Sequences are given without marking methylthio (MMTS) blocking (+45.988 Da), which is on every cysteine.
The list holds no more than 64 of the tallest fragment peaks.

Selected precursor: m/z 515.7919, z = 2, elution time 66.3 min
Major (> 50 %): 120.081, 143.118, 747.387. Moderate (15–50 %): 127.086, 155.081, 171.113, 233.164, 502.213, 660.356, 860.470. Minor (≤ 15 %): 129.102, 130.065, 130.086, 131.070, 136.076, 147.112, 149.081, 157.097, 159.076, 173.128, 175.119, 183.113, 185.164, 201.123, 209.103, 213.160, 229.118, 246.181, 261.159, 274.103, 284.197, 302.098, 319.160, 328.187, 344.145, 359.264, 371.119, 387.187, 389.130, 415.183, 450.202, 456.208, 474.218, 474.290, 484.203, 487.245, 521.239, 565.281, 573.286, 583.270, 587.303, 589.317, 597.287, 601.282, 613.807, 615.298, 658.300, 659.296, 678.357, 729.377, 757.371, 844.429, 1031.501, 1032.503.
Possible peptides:
- AVISADDLVK (confidence 99%)
Mods: none | Precursor mass error: -1.3 ppm | Intensity explained: 61% | Bond coverage: 8 of 9 | Measured neutral mass: 1029.569 Da
Ions assigned: a2 (143.118), y7 (747.387), y8 (860.470), b2 (171.113), y6 (660.356), y1-H2O (129.102), y1 (147.112), internal-SADD (389.130), y2 (246.181), internal-IS (201.123), y1-NH3 (130.086), internal-VI-CO (185.164), internal-IS-CO (173.128), y5 (589.317), y3 (359.264), y4 (474.290), internal-DDL (344.145), internal-ADD (302.098), internal-ADDL (415.183), internal-ISAD (387.187), internal-VI (213.160), internal-SA (159.076), y7-H2O (729.377), internal-IS-H2O (183.113), internal-DL (229.118), internal-SAD (274.103), internal-DLV (328.187), b3 (284.197)
Probable co-eluting peptide: FIGPPSTAIHAMGDK, charge 3, m/z 514.60; its peaks: b2 (261.159), y3 (319.160), y4 (450.202), y5 (521.239), y6 (658.300)

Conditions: In terms of species, the sample is from Marchantia polymorpha. Digestion: trypsin. How were the spectra acquired? On Orbitrap Exploris 480, using HCD.